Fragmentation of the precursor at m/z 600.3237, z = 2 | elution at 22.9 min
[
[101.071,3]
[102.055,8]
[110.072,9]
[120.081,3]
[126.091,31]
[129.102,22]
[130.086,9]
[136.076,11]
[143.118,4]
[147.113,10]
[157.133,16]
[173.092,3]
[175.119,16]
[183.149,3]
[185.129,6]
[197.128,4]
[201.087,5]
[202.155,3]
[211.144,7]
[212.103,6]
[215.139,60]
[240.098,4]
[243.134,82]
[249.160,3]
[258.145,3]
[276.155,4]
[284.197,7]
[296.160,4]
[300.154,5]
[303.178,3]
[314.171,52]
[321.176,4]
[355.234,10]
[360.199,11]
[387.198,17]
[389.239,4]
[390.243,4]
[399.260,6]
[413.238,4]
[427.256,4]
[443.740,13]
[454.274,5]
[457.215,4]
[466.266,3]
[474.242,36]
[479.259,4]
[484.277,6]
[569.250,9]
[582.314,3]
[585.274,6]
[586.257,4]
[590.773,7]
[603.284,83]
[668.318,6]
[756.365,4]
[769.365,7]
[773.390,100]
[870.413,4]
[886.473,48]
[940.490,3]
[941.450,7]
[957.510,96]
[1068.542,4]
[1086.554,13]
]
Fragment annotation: y1 +R 175.119, y3 +GA 303.178, y4 +G 360.199, y5 +N 474.242, y6 +E 603.284, y7 +K[+42.0106] 773.390, y7(2+) 387.198, y8 +L 886.473, y8(2+) 443.740, y9 +A 957.510, y9(2+) 479.259, y10 +E 1086.554, b2 +LE 243.134, b3 +A 314.171, b4 +L 427.256, y5-17 457.215, y6-18 585.274, y6-17 586.257, y7-17 756.365, y9-17 940.490, y10-18 1068.542, b3-18 296.160, a2 215.139, a4 399.260, int(AL-28) 157.133, int(EA-28) 173.092, int(AL) 185.129, int(EA) 201.087, int(LK[+42.0106]) 284.197, int(K[+42.0106]E) 300.154, int(ALK[+42.0106]) 355.234, int(LK[+42.0106]E) 413.238, int(EALK[+42.0106]) 484.277, imm. E 102.055, imm. K(ac)-17 126.091, imm. K(ac) 143.118
Best candidate: LEALK[+42.0106]ENGGAR
P(correct): 90%
Modified residues: acetylation on K5 | Calculated monoisotopic mass: 1198.6306 Da | Error: +1.9 ppm | Explained intensity: 82% | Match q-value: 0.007 | Protein match: Apolipoprotein A-I (APOA1, P02647) | Location: 202-212 | Organism: Homo sapiens | Measured neutral mass: 1198.633 Da | Residues whose order the peaks leave open: G9-A10

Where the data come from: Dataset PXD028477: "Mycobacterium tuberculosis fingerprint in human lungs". Species listed for the study: Homo sapiens and Mycobacterium tuberculosis H37Rv. Experimental condition: material: exhaled breath condensate; extract: total protein, trypsin digest. Digestion was done with trypsin. MS used: Q Exactive HF-X.